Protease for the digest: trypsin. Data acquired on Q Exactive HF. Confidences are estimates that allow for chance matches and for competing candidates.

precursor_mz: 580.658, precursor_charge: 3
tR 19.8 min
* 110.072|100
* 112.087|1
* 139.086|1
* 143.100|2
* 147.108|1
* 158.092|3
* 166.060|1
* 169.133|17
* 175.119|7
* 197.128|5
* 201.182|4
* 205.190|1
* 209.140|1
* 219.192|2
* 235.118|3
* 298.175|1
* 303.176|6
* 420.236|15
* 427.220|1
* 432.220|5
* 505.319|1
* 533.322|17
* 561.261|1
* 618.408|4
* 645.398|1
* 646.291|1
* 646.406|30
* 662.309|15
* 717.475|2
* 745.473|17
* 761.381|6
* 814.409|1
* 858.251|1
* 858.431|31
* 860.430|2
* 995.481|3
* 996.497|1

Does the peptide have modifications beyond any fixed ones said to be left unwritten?
Yes (an iTRAQ 8-plex tag on the N-terminus).

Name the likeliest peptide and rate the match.
* (itraq8)-DLLVHPVTEEGAR (prob. 0.99)

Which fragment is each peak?
175.119 -> y1; 303.176 -> y3; 432.220 -> y4; 561.261 -> y5; 662.309 -> y6; 761.381 -> y7; 858.431 -> y8; 995.481 -> y9; 420.236 -> b1; 533.322 -> b2; 646.406 -> b3; 745.473 -> b4; 158.092 -> y1-NH3; 618.408 -> a3; 717.475 -> a4; 169.133 -> PV-CO internal; 197.128 -> PV internal; 235.118 -> HP internal; 298.175 -> PVT internal; 427.220 -> PVTE internal; 110.072 -> immonium H; 112.087 -> immonium R-NH3